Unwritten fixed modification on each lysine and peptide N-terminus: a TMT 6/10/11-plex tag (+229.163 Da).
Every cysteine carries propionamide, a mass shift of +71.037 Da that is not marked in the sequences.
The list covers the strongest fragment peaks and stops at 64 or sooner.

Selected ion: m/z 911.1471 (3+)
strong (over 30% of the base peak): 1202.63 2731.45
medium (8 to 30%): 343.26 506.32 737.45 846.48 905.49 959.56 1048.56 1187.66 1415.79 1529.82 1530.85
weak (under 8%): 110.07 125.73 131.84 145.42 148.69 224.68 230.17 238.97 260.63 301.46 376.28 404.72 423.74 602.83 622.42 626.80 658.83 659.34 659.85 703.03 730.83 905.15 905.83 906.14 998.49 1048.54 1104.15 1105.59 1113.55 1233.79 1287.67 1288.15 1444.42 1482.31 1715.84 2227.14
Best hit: LYPWGIVEVENPGHCDFVK
P(correct): 99%
Also possible: none
Modified residues: only the fixed ones | Formula: C122[13C]8H193N27[15N]2O33S | Monoisotopic mass: 2730.4245 Da | Mass error: -1.9 ppm | Matched intensity: 69% | Backbone bonds with an ion: 11 of 18 | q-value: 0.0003 | Source protein: Septin-4 (Septin4, P28661) | Protein positions: 364-382 | Organism: Mus musculus | Measured neutral mass: 2730.419 Da | Order not fixed by the main ion series: P3-G5, V7-E8, V9-E10, P12-G13, H14-C15, F17-V18
Annotation: 110.07 is immonium H, 230.17 is intact tag, 343.26 is b1, 376.28 is y1, 506.32 is b2, 622.42 is y3, 658.83 is y9²⁺, 737.45 is y4, 846.48 is b5, 905.15 is p-H2O³⁺, 905.49 is p-NH3³⁺, 959.56 is b6, 1048.54 is y6, 1113.55 is y17²⁺, 1187.66 is b8, 1202.63 is y8, 1415.79 is b10, 1529.82 is b11, 2731.45 is p

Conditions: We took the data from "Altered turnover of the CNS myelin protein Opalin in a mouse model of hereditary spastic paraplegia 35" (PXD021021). Material from Mus musculus was analysed. Conditions of this sample: material: brain myelin; mixed conditions: wild type and FA2H knockout at 6, 13 and 17 months. The protease here was trypsin. Acquisition was done on LTQ Orbitrap Velos. Processing: isotope clusters collapsed and converted to charge 1; other peaks left as measured.